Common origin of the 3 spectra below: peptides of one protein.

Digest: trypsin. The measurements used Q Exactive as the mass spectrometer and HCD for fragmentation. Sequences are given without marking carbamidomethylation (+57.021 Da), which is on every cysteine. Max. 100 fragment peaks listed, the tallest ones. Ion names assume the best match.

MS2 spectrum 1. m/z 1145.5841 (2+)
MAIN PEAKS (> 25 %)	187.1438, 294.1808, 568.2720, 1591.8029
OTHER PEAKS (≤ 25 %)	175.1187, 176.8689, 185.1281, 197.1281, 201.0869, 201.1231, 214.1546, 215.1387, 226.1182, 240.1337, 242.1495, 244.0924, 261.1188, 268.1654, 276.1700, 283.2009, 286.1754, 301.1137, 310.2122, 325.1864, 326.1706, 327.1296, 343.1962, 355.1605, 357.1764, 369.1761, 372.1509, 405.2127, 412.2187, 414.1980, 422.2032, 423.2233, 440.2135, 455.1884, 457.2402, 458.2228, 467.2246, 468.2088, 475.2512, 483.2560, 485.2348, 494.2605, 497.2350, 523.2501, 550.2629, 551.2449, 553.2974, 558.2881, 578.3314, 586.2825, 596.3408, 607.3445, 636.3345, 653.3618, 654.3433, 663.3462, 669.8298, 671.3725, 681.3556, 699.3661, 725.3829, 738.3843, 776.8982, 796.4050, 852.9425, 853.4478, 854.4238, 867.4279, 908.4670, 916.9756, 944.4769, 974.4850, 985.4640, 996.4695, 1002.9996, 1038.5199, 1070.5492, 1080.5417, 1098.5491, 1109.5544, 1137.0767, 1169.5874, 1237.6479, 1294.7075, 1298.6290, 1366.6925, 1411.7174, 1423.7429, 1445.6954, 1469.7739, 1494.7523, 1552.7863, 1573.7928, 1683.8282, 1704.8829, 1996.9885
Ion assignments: y2 = 294.1808, y3 = 423.2233, y4 = 494.2605, y5 = 607.3445, y6 = 738.3843, y7 = 867.4279, y8 = 996.4695, y9 = 1109.5544, y10 = 1237.6479, y11 = 1366.6925, y12 = 1494.7523, y13 = 1591.8029, y14 = 1704.8829, y14²⁺ = 852.9425, y15²⁺ = 916.9756, y16²⁺ = 974.4850, y17²⁺ = 1002.9996, y18²⁺ = 1038.5199, b2 = 215.1387, b3 = 286.1754, b4 = 343.1962, b5 = 458.2228, b6 = 586.2825, b7 = 699.3661, b12 = 1294.7075, b13 = 1423.7429, b14 = 1552.7863, b14²⁺ = 776.8982, b15 = 1683.8282, b18 = 1996.9885, y2-H2O = 276.1700, y3-H2O = 405.2127, y13-H2O = 1573.7928, y15-NH3²⁺ = 908.4670, b2-H2O = 197.1281, b3-H2O = 268.1654, b4-H2O = 325.1864, b5-H2O = 440.2135, b6-H2O = 568.2720, b7-H2O = 681.3556, a2 = 187.1438, a6 = 558.2881, a7 = 671.3725, parent-NH3²⁺ = 1137.0767, IA internal = 185.1281, AE internal = 201.0869, QL-CO internal = 214.1546, PQ internal = 226.1182, QL internal = 242.1495, DQ internal = 244.0924, GDQ internal = 301.1137, PQE internal = 355.1605, DQL internal = 357.1764, AGDQ internal = 372.1509, GDQL internal = 414.1980, PQEK internal = 483.2560, PQEKL internal = 596.3408, PQEKLE internal = 725.3829, y14²⁺ isotope = 853.4478
Likeliest peptide: TIAGDQLPQEKLEEMLAEFK, probability 0.99

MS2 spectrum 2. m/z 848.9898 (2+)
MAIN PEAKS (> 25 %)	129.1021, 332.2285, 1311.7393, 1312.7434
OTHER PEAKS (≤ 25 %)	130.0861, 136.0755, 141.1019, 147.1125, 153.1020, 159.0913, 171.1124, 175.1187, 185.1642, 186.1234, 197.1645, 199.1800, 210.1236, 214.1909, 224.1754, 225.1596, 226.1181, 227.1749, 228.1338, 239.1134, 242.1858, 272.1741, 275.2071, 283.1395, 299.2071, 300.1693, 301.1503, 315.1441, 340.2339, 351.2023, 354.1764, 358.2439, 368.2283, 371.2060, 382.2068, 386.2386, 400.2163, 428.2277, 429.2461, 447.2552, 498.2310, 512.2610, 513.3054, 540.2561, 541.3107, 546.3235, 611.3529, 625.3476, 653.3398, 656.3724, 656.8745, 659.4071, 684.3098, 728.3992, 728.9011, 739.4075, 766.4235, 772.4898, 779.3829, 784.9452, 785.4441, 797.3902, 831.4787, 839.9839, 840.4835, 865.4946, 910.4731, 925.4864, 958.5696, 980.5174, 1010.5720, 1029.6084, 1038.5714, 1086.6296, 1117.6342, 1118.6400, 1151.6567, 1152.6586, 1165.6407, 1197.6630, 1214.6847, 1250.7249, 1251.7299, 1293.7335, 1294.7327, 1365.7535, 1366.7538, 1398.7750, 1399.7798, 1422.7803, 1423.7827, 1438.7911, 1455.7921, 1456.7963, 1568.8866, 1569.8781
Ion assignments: y1 = 147.1125, y2 = 275.2071, y3 = 332.2285, y4 = 447.2552, y5 = 546.3235, y6 = 659.4071, y7 = 772.4898, y8 = 958.5696, y9 = 1029.6084, y10 = 1086.6296, y11 = 1214.6847, y12 = 1311.7393, y12²⁺ = 656.3724, y13 = 1398.7750, y14 = 1455.7921, y14²⁺ = 728.3992, y15 = 1568.8866, y15²⁺ = 784.9452, b2 = 242.1858, b3 = 299.2071, b4 = 386.2386, b6 = 611.3529, b8 = 739.4075, b9 = 925.4864, b10 = 1038.5714, b11 = 1151.6567, b12 = 1250.7249, b13 = 1365.7535, b14 = 1422.7803, y1-H2O = 129.1021, y1-NH3 = 130.0861, y4-H2O = 429.2461, y11-NH3 = 1197.6630, y12-H2O = 1293.7335, b2-H2O = 224.1754, b2-NH3 = 225.1596, b4-H2O = 368.2283, a2 = 214.1909, a4 = 358.2439, a10 = 1010.5720, parent-H2O²⁺ = 839.9839, parent-NH3²⁺ = 840.4835, IG internal = 171.1124, GK internal = 186.1234, II-CO internal = 199.1800, PQ internal = 226.1181, II internal = 227.1749, WI-CO internal = 272.1741, PQG internal = 283.1395, WI internal = 300.1693, DGK internal = 301.1503, GAW internal = 315.1441, PQGA internal = 354.1764, AWI internal = 371.2060, VDGK internal = 400.2163, GAWI internal = 428.2277, PQGAW internal = 540.2561, PQGAWI internal = 653.3398, immonium W = 159.0913, y12²⁺ isotope = 656.8745, y14²⁺ isotope = 728.9011, b11 isotope = 1152.6586, b12 isotope = 1251.7299, y12-H2O isotope = 1294.7327, y12 isotope = 1312.7434, b13 isotope = 1366.7538, y13 isotope = 1399.7798, b14 isotope = 1423.7827, y14 isotope = 1456.7963, y15 isotope = 1569.8781
Likeliest peptide: KIGSPQGAWIIVDGKK, probability 0.99

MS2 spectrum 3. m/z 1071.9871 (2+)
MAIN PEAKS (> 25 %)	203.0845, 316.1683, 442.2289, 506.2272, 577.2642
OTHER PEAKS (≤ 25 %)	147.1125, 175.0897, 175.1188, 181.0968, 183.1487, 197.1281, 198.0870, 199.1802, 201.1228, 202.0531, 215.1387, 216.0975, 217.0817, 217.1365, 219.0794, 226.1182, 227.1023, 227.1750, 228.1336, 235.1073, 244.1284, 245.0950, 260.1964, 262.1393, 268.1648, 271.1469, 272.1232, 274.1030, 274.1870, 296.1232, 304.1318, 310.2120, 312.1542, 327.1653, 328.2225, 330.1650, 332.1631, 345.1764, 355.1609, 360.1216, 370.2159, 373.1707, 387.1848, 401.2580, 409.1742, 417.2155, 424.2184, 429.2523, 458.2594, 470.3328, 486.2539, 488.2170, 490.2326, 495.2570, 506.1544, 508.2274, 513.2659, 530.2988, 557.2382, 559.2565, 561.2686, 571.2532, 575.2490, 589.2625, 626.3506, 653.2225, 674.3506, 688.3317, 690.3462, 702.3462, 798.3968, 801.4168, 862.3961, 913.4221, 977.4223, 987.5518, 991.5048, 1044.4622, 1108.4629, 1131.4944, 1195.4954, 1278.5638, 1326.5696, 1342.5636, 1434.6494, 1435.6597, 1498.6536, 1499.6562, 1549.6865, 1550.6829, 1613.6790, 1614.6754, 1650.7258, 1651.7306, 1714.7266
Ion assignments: y1 = 147.1125, y2 = 262.1393, y3 = 409.1742, y4 = 506.2272, y5 = 577.2642, y6 = 690.3462, y8 = 862.3961, y9 = 977.4223, y10 = 1108.4629, y11 = 1195.4954, y12 = 1342.5636, y14 = 1498.6536, y15 = 1613.6790, y16 = 1714.7266, b2 = 203.0845, b3 = 316.1683, b4 = 429.2523, b5 = 530.2988, b7 = 702.3462, b8 = 801.4168, y2-H2O = 244.1284, y3-CH4SO = 345.1764, y4-CH4SO = 442.2289, y4-H2O = 488.2170, y5-CH4SO = 513.2659, y5-H2O = 559.2565, y6-CH4SO = 626.3506, y8-CH4SO = 798.3968, y9-CH4SO = 913.4221, y10-CH4SO = 1044.4622, y11-CH4SO = 1131.4944, y12-CH4SO = 1278.5638, y14-CH4SO = 1434.6494, y15-CH4SO = 1549.6865, y16-CH4SO = 1650.7258, a2 = 175.0897, a4 = 401.2580, a7 = 674.3506, IT-H2O internal = 197.1281, II-CO internal = 199.1802, IT internal = 215.1387, TD internal = 217.0817, SM internal = 219.0794, II internal = 227.1750, FS internal = 235.1073, PM(ox) internal = 245.0950, DGV internal = 272.1232, TDG internal = 274.1030, IIT-H2O internal = 310.2120, ITD-H2O internal = 312.1542, IIT internal = 328.2225, ITD internal = 330.1650, PM(ox)D internal = 360.1216, TDGV internal = 373.1707, ITDG internal = 387.1848, y14-CH4SO isotope = 1435.6597, y14 isotope = 1499.6562, y15-CH4SO isotope = 1550.6829, y15 isotope = 1614.6754, y16-CH4SO isotope = 1651.7306
Likeliest peptide: AMIITDGVFSMDGDIAPM(ox)DK, probability 0.99

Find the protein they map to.
8-amino-7-oxononanoate synthase (COPRO5265_1289, B5Y9Z4, Coprothermobacter proteolyticus).

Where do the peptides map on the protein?
KIGSPQGAWIIVDGKK (24-39), TIAGDQLPQEKLEEMLAEFK (77-96), AMIITDGVFSMDGDIAPMDK (171-190).

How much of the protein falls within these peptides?
Covered: 56 of 393 residues = 14%.